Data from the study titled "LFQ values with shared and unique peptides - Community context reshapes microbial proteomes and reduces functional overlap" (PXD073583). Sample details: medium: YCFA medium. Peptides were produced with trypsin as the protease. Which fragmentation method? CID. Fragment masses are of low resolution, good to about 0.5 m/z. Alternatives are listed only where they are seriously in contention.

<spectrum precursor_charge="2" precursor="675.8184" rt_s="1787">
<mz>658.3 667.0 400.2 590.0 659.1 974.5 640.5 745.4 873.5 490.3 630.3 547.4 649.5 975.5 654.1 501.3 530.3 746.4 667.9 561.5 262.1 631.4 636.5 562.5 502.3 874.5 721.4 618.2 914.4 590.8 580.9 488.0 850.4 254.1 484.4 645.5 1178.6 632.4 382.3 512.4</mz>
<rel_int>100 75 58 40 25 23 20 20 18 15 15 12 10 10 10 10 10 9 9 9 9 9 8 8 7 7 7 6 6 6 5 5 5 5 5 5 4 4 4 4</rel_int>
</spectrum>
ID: ATGFTKDEYYR (secure, 99%)
Modified residues: none; Formula: C61H87N15O20; Bond coverage: 8 of 10; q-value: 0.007; From protein: non-reducing end alpha-L-arabinofuranosidase (SAMN02745229_01022, A0A1M5WEP8); Protein's organism: Butyrivibrio fibrisolvens; Precursor neutral mass: 1349.622 Da; Residues the ladder does not order: Y9-R11
What each peak is: y3 +YYR = 501.3; y4 +E = 630.3; y5 +D = 745.4; y6 +K = 873.5; y7 +T = 974.5; y7^2 = 488.0; y8^2 +F = 561.5; y9 +G = 1178.6; y9^2 = 590.0; y10^2 +T = 640.5; b7 = 721.4; b8 +E = 850.4; y3-17 = 484.4; y9-18^2 = 580.9; precursor-18^2 = 667.0; y5 isotope = 746.4; y6 isotope = 874.5; y7 isotope = 975.5